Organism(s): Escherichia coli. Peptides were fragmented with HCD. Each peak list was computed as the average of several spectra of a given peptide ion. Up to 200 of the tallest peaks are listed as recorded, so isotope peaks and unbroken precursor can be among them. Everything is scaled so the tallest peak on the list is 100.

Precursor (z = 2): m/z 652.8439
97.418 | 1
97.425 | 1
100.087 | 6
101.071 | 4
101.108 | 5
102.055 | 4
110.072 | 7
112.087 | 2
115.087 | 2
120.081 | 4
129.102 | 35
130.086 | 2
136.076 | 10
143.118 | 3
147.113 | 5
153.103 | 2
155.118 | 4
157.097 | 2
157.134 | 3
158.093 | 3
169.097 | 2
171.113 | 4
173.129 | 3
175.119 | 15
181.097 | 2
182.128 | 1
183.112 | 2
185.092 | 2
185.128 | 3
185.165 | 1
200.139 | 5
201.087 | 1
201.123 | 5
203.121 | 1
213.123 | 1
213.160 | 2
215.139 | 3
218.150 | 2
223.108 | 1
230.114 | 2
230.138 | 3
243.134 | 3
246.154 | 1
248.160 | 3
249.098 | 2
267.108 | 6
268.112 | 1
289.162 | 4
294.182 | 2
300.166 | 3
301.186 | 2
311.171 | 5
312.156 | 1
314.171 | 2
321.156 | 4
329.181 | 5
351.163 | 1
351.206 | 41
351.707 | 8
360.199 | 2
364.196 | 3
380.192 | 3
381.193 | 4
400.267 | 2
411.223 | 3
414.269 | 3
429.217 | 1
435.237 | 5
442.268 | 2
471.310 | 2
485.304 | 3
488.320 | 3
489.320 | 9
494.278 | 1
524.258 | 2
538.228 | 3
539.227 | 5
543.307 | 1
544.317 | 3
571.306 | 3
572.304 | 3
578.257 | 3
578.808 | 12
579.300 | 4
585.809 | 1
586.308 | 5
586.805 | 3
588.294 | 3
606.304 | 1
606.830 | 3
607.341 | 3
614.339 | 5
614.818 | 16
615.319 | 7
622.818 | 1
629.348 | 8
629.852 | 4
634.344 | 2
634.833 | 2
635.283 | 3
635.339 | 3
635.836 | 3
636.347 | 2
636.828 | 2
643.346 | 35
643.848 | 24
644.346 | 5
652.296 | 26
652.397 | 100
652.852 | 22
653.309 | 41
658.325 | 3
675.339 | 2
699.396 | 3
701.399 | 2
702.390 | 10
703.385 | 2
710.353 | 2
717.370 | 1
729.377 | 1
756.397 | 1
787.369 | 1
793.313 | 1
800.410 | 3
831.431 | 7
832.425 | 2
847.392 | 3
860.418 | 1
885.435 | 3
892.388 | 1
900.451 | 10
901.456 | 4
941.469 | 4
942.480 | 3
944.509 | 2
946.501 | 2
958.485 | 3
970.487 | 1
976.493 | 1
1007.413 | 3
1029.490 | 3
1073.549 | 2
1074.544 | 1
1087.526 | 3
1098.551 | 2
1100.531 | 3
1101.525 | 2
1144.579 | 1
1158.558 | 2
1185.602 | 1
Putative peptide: KAEL[Dioxidation]ESAALNAR
Confidence in the match: 0.99
Mods: dioxidation on L4; Molecular formula: C53H93N17O21; Cleavages seen: 8 of 11; Source protein: Phenylalanine--tRNA ligase alpha subunit (pheS, P08312); Protein positions: 75-86
Annotated peaks: 175.119 (y1), 246.154 (y2), 360.199 (y3), 544.317 (y5), 702.390 (y7), 831.431 (y8), 976.493 (y9), 200.139 (b2), 329.181 (b3), 381.193 (b7²⁺), 158.093 (y1-NH3), 958.485 (y9-H2O), 1087.526 (y10-H2O), 1158.558 (y11-H2O), 182.128 (b2-H2O), 183.112 (b2-NH3), 311.171 (b3-H2O), 312.156 (b3-NH3), 101.108 (a1), 301.186 (a3), 652.852 (precursor²⁺), 102.055 (immonium E), 112.087 (immonium R-NH3), 703.385 (y7 13C), 832.425 (y8 13C)